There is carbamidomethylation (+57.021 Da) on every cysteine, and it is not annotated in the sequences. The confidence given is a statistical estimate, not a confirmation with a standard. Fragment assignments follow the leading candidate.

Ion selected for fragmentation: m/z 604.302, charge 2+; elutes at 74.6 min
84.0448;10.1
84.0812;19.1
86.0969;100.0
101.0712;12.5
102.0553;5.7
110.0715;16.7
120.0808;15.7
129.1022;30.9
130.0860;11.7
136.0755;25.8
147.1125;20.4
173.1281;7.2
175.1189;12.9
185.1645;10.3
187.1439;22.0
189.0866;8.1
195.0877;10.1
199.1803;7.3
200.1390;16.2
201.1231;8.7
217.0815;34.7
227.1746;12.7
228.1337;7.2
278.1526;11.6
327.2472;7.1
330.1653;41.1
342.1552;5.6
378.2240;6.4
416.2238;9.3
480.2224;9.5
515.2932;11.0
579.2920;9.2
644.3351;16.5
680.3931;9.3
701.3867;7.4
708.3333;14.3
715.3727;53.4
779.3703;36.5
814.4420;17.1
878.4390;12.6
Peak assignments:
m/z 84.0448: imm. E-H2O
m/z 86.0969: imm. L/I
m/z 102.0553: imm. E
m/z 175.1189: y1+
m/z 189.0866: a2+
m/z 217.0815: b2+
m/z 330.1653: b3+
m/z 416.2238: y4-CH4SO+
m/z 480.2224: y4+
m/z 515.2932: y5-CH4SO+
m/z 579.2920: y5+
m/z 644.3351: y6-CH4SO+
m/z 708.3333: y6+
m/z 715.3727: y7-CH4SO+
m/z 779.3703: y7+
m/z 814.4420: y8-CH4SO+
m/z 878.4390: y8+
Likeliest peptide: TDLVAEVASM(+15.99)R, near certain
Calculated monoisotopic mass: 1206.5914 Da
Backbone bonds with an ion: 7 of 10
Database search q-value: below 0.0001
From protein: Ankyrin-2 (Ank2, Q8C8R3)
Precursor neutral mass: 1206.589 Da
Stretches of unproven order: T1-D2, A8-M10

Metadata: In terms of species, the sample is from Mus musculus. Sample conditions: material: whole brain; genotype: wild type (Grb2 fl/fl control). Proteins were cut into peptides with trypsin. The spectra come from Q Exactive Plus, and fragmentation was by HCD.